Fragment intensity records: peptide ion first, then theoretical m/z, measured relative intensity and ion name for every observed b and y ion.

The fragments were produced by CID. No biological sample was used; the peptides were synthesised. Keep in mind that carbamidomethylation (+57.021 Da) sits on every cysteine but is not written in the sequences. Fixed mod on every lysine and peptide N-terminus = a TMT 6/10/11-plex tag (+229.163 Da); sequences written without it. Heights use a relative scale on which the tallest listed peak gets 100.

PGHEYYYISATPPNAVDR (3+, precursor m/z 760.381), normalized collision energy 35
    mz 230.629 abund 3 = y4²⁺
    mz 325.677 abund 1 = b4²⁺
    mz 384.244 abund 13 = b2
    mz 407.208 abund 7 = b5²⁺
    mz 435.227 abund 3 = y8²⁺
    mz 460.251 abund 1 = y4
    mz 488.740 abund 26 = b6²⁺
    mz 521.303 abund 1 = b3
    mz 570.804 abund 88 = y11²⁺
    mz 574.294 abund 4 = y5
    mz 626.814 abund 76 = b8²⁺
    mz 650.346 abund 3 = b4
    mz 652.336 abund 1 = y12²⁺
    mz 670.330 abund 43 = b9²⁺
    mz 671.347 abund 15 = y6
    mz 705.848 abund 19 = b10²⁺
    mz 733.867 abund 18 = y13²⁺
    mz 768.400 abund 100 = y7
    mz 804.898 abund 1 = b12²⁺
    mz 813.409 abund 6 = b5
    mz 853.425 abund 1 = b13²⁺
    mz 869.448 abund 46 = y8
    mz 940.485 abund 15 = y9
    mz 945.965 abund 1 = b15²⁺
    mz 976.473 abund 9 = b6
    mz 995.499 abund 4 = b16²⁺
    mz 1027.517 abund 25 = y10
    mz 1053.012 abund 4 = b17²⁺
    mz 1139.536 abund 9 = b7
    mz 1140.601 abund 7 = y11
    mz 1252.620 abund 7 = b8
    mz 1339.652 abund 1 = b9
    mz 1511.737 abund 4 = b11

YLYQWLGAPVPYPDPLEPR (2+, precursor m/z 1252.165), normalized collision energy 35
    mz 393.234 abund 5 = b1
    mz 506.318 abund 9 = b2
    mz 611.351 abund 100 = y5
    mz 669.381 abund 13 = b3
    mz 797.440 abund 29 = b4
    mz 823.431 abund 7 = y7
    mz 983.519 abund 35 = b5
    mz 986.494 abund 2 = y8
    mz 1083.547 abund 39 = y9
    mz 1096.603 abund 42 = b6
    mz 1153.624 abund 35 = b7
    mz 1182.615 abund 2 = y10
    mz 1224.661 abund 46 = b8
    mz 1279.668 abund 47 = y11
    mz 1321.714 abund 3 = b9
    mz 1350.705 abund 11 = y12
    mz 1407.727 abund 38 = y13
    mz 1420.783 abund 34 = b10
    mz 1520.811 abund 16 = y14
    mz 1680.899 abund 8 = b12
    mz 1706.890 abund 11 = y15
    mz 1834.949 abund 3 = y16
    mz 1892.978 abund 29 = b14
    mz 1998.012 abund 4 = y17

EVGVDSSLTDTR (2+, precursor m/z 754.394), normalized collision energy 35
    mz 276.167 abund 66 = y2
    mz 359.213 abund 21 = b1
    mz 391.194 abund 1 = y3
    mz 458.281 abund 13 = b2
    mz 492.241 abund 1 = y4
    mz 515.303 abund 11 = b3
    mz 605.325 abund 2 = y5
    mz 614.371 abund 13 = b4
    mz 692.357 abund 3 = y6
    mz 729.398 abund 74 = b5
    mz 779.389 abund 68 = y7
    mz 816.430 abund 6 = b6
    mz 894.416 abund 9 = y8
    mz 903.462 abund 8 = b7
    mz 993.485 abund 3 = y9
    mz 1016.546 abund 9 = b8
    mz 1050.506 abund 18 = y10
    mz 1117.594 abund 5 = b9
    mz 1149.575 abund 17 = y11
    mz 1232.621 abund 100 = b10
    mz 1333.668 abund 4 = b11